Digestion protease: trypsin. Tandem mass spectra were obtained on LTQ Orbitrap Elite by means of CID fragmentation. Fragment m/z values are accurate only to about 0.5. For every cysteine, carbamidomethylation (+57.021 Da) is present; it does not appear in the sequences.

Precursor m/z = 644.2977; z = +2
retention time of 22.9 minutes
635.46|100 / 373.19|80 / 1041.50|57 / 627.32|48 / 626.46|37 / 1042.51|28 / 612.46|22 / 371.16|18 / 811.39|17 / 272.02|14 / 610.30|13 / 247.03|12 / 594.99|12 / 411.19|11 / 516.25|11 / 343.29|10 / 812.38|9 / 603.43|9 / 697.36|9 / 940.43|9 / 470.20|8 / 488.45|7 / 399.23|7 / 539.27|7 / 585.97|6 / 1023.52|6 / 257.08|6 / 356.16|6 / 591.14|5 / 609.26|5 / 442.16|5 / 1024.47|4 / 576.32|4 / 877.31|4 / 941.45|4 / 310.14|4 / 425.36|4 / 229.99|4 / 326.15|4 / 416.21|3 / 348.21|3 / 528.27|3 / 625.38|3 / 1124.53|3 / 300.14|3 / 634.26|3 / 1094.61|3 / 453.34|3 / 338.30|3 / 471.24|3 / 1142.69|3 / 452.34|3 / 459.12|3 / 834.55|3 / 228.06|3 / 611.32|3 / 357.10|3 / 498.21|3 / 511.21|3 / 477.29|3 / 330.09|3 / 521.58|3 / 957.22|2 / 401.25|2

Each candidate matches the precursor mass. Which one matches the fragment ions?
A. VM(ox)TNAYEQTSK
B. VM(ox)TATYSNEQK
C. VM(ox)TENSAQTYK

Option C. b and y ions with a match: 6 for A, 6 for B and 15 for C.

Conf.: 0.99
Ion assignments: 247.03 (b2), 310.14 (y2), 330.09 (b3-H2O), 348.21 (b3), 411.19 (y3), 459.12 (b4-H2O), 477.29 (b4), 539.27 (y4), 591.14 (b5), 594.99 (y10++), 610.30 (y5), 611.32 (y5 M+1), 635.46 (prec-H2O++), 697.36 (y6), 811.39 (y7), 812.38 (y7 M+1), 877.31 (b8), 940.43 (y8), 941.45 (y8 M+1), 1023.52 (y9-H2O), 1041.50 (y9), 1042.51 (y9 M+1), 1124.53 (b10-NH3)